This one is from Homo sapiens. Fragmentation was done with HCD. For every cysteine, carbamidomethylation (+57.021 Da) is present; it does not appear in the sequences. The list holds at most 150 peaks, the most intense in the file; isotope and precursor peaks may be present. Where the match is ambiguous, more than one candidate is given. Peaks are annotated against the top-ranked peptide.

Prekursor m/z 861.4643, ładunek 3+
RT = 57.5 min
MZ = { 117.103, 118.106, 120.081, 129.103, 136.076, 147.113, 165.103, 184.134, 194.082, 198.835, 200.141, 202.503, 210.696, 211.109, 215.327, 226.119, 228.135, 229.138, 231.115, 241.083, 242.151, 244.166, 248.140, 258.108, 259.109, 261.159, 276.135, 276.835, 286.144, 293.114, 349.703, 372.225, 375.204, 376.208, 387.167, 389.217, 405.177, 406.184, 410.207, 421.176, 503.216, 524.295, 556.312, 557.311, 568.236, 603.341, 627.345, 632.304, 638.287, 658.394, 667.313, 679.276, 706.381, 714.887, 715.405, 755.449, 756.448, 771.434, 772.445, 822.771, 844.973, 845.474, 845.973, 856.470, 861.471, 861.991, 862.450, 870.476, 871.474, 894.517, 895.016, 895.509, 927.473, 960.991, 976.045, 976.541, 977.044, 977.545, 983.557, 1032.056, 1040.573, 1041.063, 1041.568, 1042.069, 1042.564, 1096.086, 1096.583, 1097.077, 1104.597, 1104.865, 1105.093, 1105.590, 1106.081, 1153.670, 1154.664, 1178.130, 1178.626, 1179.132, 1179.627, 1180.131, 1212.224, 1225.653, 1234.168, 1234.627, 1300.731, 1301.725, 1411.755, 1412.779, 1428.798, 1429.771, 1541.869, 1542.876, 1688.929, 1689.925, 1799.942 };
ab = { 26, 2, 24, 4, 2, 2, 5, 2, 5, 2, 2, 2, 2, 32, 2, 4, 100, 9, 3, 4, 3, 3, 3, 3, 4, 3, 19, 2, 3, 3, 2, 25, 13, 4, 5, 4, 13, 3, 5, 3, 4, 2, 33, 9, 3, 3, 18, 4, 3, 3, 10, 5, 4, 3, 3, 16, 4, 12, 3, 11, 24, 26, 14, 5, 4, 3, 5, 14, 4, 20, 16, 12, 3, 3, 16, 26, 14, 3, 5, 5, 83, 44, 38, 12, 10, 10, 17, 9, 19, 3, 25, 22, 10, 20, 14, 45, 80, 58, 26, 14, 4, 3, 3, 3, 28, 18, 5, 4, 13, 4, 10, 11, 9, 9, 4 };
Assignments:
mz,ion
120.08,imm F
129.10,y1-H2O
136.08,imm Y
147.11,y1
200.14,a2
211.11,b2-NH3
226.12,PQ internal
228.14,b2
229.14,b2 M+1
242.15,LQ internal
248.14,QF-CO internal
258.11,QE internal
261.16,FL internal
276.14,QF internal
293.11,EY internal
372.23,y3
375.20,b3
376.21,b3 M+1
387.17,FQE-H2O internal
389.22,FLQ internal
405.18,FQE internal
406.18,FQE internal M+1
410.21,YVF internal
421.18,QEY internal
556.31,y5
557.31,y5 M+1
627.35,y6
632.30,b5
706.38,y13-NH3²⁺
714.89,y13²⁺
755.45,y7
756.45,y7 M+1
771.43,y14²⁺
844.97,y15²⁺
845.47,y15²⁺ M+1
845.97,y15²⁺ M+2
870.48,y8
871.47,y8 M+1
894.52,y16²⁺
895.02,y16²⁺ M+1
976.05,y17²⁺
976.54,y17²⁺ M+1
977.04,y17²⁺ M+2
977.55,y17²⁺ M+3
983.56,y9
1032.06,y18-NH3²⁺
1040.57,y10
1041.57,y10 M+1
1042.56,y10 M+2
1096.09,y19-NH3²⁺
1096.58,y19-NH3²⁺ M+1
1097.08,y19-NH3²⁺ M+2
1104.60,y19²⁺
1105.09,y19²⁺ M+1
1105.59,y19²⁺ M+2
1153.67,y11
1154.66,y11 M+1
1178.13,y20²⁺
1178.63,y20²⁺ M+1
1179.13,y20²⁺ M+2
1179.63,y20²⁺ M+3
1300.73,y12
1301.73,y12 M+1
1411.76,y13-NH3
1428.80,y13
1541.87,y14
1542.88,y14 M+1
1688.93,y15
1689.93,y15 M+1
Possible identities: {"VQFQEYVFLQFLGLDKAPSPQK": "near certain"}
Modifications: none; Elemental formula: C123H184N28O33; Theoretical neutral mass: 2581.3581 Da; Intensity explained: 82%; Bonds covered: 17 of 21; Protein match: Growth/differentiation factor 3 (GDF3, Q9NR23); Residues: 22-43; Protein's organism: Homo sapiens; Order not fixed by the main ion series: V1-Q2, Q4-E5, P18-S19, P20-Q21